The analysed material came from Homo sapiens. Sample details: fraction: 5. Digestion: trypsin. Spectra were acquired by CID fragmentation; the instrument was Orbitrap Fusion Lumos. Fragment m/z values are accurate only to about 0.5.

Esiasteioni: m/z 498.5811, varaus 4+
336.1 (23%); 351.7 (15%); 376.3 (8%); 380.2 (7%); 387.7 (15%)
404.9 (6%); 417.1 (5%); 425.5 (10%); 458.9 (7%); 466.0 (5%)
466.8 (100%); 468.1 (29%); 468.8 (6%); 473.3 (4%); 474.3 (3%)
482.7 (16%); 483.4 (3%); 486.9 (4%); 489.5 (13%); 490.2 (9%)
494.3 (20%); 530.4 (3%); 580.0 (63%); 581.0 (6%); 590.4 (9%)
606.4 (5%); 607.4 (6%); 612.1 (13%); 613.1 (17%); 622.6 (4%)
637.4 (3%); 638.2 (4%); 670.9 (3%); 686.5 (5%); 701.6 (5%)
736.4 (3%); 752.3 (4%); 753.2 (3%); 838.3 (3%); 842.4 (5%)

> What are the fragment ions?
376.3 [y1], 387.7 [b4(3+)], 425.5 [b5(3+)], 489.5 [y2], 494.3 [parent-H2O(4+)], 590.4 [y3]

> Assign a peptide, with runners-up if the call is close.
(+229.16)-K(+229.16)K(+229.16)SEIQTLK(+229.16) 99%

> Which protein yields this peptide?
E3 ubiquitin/ISG15 ligase TRIM25 (TRIM25, Q14258), residues 284 to 292.

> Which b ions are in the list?
b4 and b5.

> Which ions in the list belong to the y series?
y1, y2 and y3.